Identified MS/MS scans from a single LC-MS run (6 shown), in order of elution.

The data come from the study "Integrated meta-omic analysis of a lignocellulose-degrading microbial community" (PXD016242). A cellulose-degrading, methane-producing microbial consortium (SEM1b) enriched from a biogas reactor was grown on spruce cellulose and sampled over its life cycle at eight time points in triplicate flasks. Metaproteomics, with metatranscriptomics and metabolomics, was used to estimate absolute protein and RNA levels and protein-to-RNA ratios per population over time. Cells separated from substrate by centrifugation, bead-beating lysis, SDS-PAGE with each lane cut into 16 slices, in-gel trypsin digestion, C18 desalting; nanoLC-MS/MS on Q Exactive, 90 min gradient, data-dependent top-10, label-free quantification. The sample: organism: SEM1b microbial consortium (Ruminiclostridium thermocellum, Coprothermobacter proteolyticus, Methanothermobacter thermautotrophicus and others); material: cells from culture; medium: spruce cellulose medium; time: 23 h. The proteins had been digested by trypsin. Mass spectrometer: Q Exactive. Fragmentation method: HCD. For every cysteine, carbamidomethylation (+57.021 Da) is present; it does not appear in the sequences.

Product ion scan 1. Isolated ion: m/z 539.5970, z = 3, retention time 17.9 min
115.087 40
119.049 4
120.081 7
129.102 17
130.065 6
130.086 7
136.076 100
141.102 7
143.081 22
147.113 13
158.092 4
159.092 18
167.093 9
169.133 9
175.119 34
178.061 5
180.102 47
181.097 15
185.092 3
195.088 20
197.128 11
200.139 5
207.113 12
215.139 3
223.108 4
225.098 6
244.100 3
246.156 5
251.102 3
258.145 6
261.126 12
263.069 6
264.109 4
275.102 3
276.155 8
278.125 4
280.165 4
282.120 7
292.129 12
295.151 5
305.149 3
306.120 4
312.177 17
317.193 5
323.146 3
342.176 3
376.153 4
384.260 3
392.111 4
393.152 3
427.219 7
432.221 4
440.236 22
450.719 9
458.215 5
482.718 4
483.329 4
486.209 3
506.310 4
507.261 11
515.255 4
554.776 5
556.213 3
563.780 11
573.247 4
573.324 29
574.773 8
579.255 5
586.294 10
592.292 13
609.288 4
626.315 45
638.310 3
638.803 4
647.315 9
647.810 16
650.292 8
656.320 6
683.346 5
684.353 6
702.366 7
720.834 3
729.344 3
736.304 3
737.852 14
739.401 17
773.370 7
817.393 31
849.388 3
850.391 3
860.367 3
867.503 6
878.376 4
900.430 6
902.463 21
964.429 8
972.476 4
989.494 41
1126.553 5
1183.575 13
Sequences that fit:
1. AAYQGHSYIWQHR: 99%
Precursor error: +2.9 ppm
Bond coverage: 12 of 12
Order not shown by the fragments: none
Peak assignments: 115.087 a2 | 136.076 imm Y | 143.081 b2 | 158.092 y1-NH3 | 159.092 imm W | 167.093 internal GH-CO | 175.119 y1 | 195.088 internal GH | 223.108 internal SY-CO | 225.098 internal HS | 251.102 internal SY | 264.109 internal GHS-H2O | 282.120 internal GHS | 292.129 internal YQ | 295.151 y2-NH3 | 305.149 y4-NH3²⁺ | 312.177 y2 | 323.146 internal QGH | 440.236 y3 | 486.209 internal YQGH | 554.776 y8-H2O²⁺ | 563.780 y8²⁺ | 592.292 y9²⁺ | 609.288 y4-NH3 | 626.315 y4 | 647.315 y10-H2O²⁺ | 647.810 y10-NH3²⁺ | 656.320 y10²⁺ | 729.344 y11-NH3²⁺ | 737.852 y11²⁺ | 739.401 y5 | 773.370 y12²⁺ | 860.367 b8-H2O | 878.376 b8 | 902.463 y6 | 972.476 y7-NH3 | 989.494 y7 | 1126.553 y8 | 1183.575 y9

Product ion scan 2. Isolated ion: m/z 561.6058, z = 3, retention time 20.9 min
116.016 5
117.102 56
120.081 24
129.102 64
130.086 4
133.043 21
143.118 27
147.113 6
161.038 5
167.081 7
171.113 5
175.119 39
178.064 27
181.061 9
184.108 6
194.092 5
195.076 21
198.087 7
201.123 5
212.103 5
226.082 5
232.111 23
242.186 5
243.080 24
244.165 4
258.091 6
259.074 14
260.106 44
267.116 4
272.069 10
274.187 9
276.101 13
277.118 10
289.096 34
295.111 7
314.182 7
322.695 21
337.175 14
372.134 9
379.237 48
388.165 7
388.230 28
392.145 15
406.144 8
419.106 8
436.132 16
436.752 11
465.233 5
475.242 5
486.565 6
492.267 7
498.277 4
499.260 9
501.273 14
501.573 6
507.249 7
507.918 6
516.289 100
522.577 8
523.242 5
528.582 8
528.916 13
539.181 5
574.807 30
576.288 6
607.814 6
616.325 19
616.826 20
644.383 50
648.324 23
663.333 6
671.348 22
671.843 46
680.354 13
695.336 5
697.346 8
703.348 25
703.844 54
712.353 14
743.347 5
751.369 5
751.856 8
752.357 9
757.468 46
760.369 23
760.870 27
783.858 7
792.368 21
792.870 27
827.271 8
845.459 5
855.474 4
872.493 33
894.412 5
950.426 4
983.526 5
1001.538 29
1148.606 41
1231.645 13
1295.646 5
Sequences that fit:
1. VCQM[Oxidation]FEDLKQNVR: 99%
Precursor error: +2.3 ppm
Bond coverage: 12 of 12
Order not shown by the fragments: none
Peak assignments: 120.081 imm F | 133.043 imm C(cam) | 175.119 y1 | 232.111 a2 | 242.186 internal LK | 260.106 b2 | 267.116 internal M[Oxidation]F-CO | 274.187 y2 | 276.101 internal QM[Oxidation] | 277.118 internal FE | 289.096 internal CQ | 295.111 internal M[Oxidation]F | 314.182 y5-NH3²⁺ | 322.695 y5²⁺ | 379.237 y6²⁺ | 388.165 b3 | 388.230 y3 | 392.145 internal FED | 436.132 internal CQM[Oxidation] | 436.752 y7²⁺ | 475.242 y11³⁺ | 492.267 y8-H2O²⁺ | 498.277 y4-H2O | 499.260 y4-NH3 | 501.273 y8²⁺ | 516.289 y4 | 528.582 y12³⁺ | 528.916 y12³⁺ 13C | 539.181 internal M[Oxidation]FED | 574.807 y9²⁺ | 616.325 y10-CH4SO²⁺ | 616.826 y10-CH4SO²⁺ 13C | 644.383 y5 | 648.324 y10²⁺ | 680.354 y11-CH4SO²⁺ | 703.348 y11-H2O²⁺ | 703.844 y11-NH3²⁺ | 712.353 y11²⁺ | 757.468 y6 | 760.369 y12-CH4SO²⁺ | 760.870 y12-CH4SO²⁺ 13C | 783.858 y12-NH3²⁺ | 792.368 y12²⁺ | 792.870 y12²⁺ 13C | 855.474 y7-NH3 | 872.493 y7 | 983.526 y8-H2O | 1001.538 y8 | 1148.606 y9 | 1231.645 y10-CH4SO | 1295.646 y10

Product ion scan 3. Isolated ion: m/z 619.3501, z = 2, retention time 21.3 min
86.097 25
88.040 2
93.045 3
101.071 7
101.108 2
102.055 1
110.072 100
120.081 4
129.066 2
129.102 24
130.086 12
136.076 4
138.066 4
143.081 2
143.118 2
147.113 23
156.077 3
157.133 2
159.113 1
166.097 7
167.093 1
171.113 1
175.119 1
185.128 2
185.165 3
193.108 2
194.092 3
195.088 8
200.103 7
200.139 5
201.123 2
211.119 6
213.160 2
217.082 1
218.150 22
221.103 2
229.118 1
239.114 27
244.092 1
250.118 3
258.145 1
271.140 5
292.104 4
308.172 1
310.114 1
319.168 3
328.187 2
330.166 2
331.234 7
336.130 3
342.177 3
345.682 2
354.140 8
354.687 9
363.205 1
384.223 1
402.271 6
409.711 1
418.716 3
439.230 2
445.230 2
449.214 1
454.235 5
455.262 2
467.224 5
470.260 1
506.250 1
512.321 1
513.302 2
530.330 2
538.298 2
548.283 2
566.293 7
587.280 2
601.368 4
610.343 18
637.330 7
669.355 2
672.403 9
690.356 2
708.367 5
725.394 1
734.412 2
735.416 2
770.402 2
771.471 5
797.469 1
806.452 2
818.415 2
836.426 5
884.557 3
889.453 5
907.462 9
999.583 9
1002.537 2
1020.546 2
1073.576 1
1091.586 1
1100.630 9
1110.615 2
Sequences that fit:
1. HTDLVAAQALAK: 99%
Precursor error: +2.4 ppm
Bond coverage: 11 of 11
Order not shown by the fragments: none
Peak assignments: 86.097 imm L/I | 88.040 imm D | 101.071 imm Q | 101.108 imm K | 110.072 imm H | 129.102 y1-H2O | 130.086 y1-NH3 | 143.081 internal AA | 143.118 internal VA-CO | 147.113 y1 | 157.133 internal AL-CO | 171.113 internal VA | 185.128 internal AL | 185.165 internal LV-CO | 200.103 internal AQ | 200.139 y2-H2O | 201.123 y2-NH3 | 211.119 a2 | 213.160 internal LV | 217.082 internal TD | 218.150 y2 | 221.103 b2-H2O | 229.118 internal DL | 239.114 b2 | 271.140 internal AAQ | 319.168 b6²⁺ | 328.187 internal DLV | 330.166 internal TDL | 331.234 y3 | 336.130 b3-H2O | 342.177 internal AAQA | 345.682 b7-H2O²⁺ | 354.140 b3 | 354.687 b7²⁺ | 384.223 internal AQAL | 402.271 y4 | 409.711 b8-H2O²⁺ | 418.716 b8²⁺ | 439.230 a4 | 445.230 b9-H2O²⁺ | 449.214 b4-H2O | 454.235 b9²⁺ | 467.224 b4 | 513.302 y5-NH3 | 530.330 y5 | 538.298 a5 | 548.283 b5-H2O | 566.293 b5 | 601.368 y6 | 610.343 p-H2O²⁺ | 637.330 b6 | 672.403 y7 | 690.356 b7-H2O | 708.367 b7 | 771.471 y8 | 818.415 b8-H2O | 836.426 b8 | 884.557 y9 | 889.453 b9-H2O | 907.462 b9 | 999.583 y10 | 1002.537 b10-H2O | 1020.546 b10 | 1073.576 b11-H2O | 1091.586 b11 | 1100.630 y11

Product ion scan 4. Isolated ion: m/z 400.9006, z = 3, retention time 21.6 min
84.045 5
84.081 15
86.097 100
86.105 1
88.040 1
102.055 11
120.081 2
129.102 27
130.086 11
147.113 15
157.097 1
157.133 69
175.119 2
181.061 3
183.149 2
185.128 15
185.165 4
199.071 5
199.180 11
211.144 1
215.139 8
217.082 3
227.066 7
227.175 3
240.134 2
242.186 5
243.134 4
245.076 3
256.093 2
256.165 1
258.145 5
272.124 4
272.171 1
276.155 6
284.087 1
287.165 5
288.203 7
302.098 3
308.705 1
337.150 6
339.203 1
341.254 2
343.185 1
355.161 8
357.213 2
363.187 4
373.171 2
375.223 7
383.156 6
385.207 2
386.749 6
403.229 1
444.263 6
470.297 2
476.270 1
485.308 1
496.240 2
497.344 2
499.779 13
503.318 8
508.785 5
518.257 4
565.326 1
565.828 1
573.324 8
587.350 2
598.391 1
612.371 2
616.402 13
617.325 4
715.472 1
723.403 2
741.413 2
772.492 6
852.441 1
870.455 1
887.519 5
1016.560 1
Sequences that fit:
1. ALEDGVIKVEK: 99%
Precursor error: +3.2 ppm
Bond coverage: 10 of 10
Order not shown by the fragments: none
Peak assignments: 84.045 imm E-H2O | 84.081 imm K-NH3 | 86.097 imm L/I | 88.040 imm D | 102.055 imm E | 129.102 y1-H2O | 130.086 y1-NH3 | 147.113 y1 | 157.097 internal GV | 157.133 a2 | 185.128 b2 | 215.139 internal LE-CO | 217.082 internal ED-CO | 227.066 internal ED-H2O | 242.186 internal IK | 243.134 internal LE | 245.076 internal ED | 258.145 y2-H2O | 272.124 internal DGV | 276.155 y2 | 284.087 internal EDG-H2O | 302.098 internal EDG | 308.705 y5²⁺ | 341.254 internal VIK | 357.213 y3-H2O | 375.223 y3 | 385.207 internal DGVI | 386.749 y7²⁺ | 444.263 y8²⁺ | 470.297 internal IKVE | 485.308 y4-H2O | 499.779 y9-H2O²⁺ | 503.318 y4 | 508.785 y9²⁺ | 565.326 y10²⁺ | 565.828 y10²⁺ 13C | 598.391 y5-H2O | 616.402 y5 | 715.472 y6 | 772.492 y7 | 887.519 y8 | 1016.560 y9

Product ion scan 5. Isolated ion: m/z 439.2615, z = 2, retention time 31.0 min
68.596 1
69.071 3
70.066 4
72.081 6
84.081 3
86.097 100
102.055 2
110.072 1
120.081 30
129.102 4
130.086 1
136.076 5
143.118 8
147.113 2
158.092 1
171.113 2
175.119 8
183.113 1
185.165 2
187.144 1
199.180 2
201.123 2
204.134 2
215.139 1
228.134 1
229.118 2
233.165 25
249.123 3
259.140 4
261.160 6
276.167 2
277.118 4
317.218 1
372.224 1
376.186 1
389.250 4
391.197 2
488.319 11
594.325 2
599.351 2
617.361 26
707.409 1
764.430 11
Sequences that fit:
1. IFKIDNK: 95%
Precursor error: +1.8 ppm
Bond coverage: 6 of 6
Order not shown by the fragments: none
Peak assignments: 84.081 imm K-NH3 | 86.097 imm L/I | 120.081 imm F | 129.102 y1-H2O | 130.086 y1-NH3 | 147.113 y1 | 201.123 internal ID-CO | 229.118 internal ID | 233.165 a2 | 261.160 b2 | 372.224 b3-NH3 | 376.186 y3 | 389.250 b3 | 599.351 b5-H2O | 617.361 b5 | 764.430 y6

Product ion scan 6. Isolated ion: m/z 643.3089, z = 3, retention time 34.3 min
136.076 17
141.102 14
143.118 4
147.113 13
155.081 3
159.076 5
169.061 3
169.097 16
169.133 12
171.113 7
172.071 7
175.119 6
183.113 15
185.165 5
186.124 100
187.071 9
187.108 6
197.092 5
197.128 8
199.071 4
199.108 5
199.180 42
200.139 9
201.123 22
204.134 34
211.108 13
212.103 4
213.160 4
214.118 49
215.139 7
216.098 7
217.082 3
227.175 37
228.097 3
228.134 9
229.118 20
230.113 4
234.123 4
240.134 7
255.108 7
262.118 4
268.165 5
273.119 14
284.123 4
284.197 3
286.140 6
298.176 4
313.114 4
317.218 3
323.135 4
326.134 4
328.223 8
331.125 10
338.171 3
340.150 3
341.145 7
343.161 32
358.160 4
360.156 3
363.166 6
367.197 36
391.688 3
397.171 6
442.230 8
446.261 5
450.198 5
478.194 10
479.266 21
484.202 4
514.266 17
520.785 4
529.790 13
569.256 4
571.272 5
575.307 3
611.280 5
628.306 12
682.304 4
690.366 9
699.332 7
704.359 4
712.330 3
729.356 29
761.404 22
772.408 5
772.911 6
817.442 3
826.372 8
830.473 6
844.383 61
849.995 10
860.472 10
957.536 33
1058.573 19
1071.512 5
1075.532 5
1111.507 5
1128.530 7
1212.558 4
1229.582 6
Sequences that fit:
1. NVEVEGATGNIDTNFYGK: 99%
Precursor error: +4.6 ppm
Bond coverage: 13 of 17
Order not shown by the fragments: N1-V2, G6-A7, N10-I11, T13-N14
Peak assignments: 136.076 imm Y | 147.113 y1 | 159.076 internal TG | 169.061 internal EG-H2O | 172.071 internal GN | 186.124 a2 | 187.071 internal EG | 187.108 y2-NH3 | 197.092 b2-NH3 | 199.071 internal DT-H2O | 200.139 internal NI-CO | 201.123 internal VE-CO | 204.134 y2 | 211.108 internal VE-H2O | 212.103 internal GAT-H2O | 214.118 b2 | 216.098 internal TN | 217.082 internal DT | 228.134 internal NI | 229.118 internal VE | 230.113 internal GAT | 234.123 internal NF-CO | 255.108 internal TGN-H2O | 262.118 internal NF | 273.119 internal TGN | 286.140 internal VEG | 313.114 internal DTN-H2O | 326.134 b3-NH3 | 331.125 internal DTN | 340.150 internal EVE-H2O | 343.161 b3 | 358.160 internal EVE | 363.166 internal TNF | 367.197 y3 | 442.230 b4 | 478.194 internal DTNF | 514.266 y4 | 571.272 b5 | 611.280 y5-NH3 | 682.304 b7-NH3 | 699.332 b7 | 712.330 y6-NH3 | 729.356 y6 | 826.372 y7-H2O | 844.383 y7 | 1071.512 y9 | 1111.507 y10-NH3 | 1128.530 y10 | 1212.558 y11-NH3 | 1229.582 y11